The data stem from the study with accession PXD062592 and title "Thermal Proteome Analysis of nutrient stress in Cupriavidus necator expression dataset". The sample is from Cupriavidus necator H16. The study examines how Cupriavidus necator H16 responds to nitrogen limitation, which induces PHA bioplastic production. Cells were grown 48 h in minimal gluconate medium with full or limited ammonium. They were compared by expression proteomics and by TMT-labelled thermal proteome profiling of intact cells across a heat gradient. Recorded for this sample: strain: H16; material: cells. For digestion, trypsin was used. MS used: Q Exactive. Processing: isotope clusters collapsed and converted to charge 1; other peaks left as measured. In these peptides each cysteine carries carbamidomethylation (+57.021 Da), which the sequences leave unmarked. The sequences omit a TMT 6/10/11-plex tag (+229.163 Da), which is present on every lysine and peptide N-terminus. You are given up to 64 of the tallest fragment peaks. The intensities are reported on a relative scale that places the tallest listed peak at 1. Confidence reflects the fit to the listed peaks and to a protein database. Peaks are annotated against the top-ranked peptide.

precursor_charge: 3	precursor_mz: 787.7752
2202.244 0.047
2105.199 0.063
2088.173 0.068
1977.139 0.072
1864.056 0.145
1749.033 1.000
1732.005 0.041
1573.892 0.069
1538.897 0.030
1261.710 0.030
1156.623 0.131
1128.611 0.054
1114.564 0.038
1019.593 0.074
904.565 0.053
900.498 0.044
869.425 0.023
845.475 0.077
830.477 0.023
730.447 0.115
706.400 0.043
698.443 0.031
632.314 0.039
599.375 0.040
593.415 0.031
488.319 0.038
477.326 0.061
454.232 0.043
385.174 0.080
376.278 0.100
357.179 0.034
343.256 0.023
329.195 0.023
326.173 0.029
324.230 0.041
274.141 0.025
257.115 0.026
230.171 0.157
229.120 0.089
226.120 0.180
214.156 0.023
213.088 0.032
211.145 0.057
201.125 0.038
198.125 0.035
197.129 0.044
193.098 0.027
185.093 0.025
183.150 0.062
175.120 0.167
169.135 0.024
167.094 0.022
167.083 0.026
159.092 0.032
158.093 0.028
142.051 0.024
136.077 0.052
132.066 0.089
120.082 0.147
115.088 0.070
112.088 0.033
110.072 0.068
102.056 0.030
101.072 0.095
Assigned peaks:
175.120 → y1 +R
632.314 → b4
1114.564 → b9
158.093 → y1-NH3
869.425 → b7-H2O
101.072 → Q immonium
110.072 → H immonium
112.088 → R-NH3 immonium
230.171 → tag ion
Best candidate: DATDPSAQVLLLLAAHGAAAAR
Estimated probability: 60%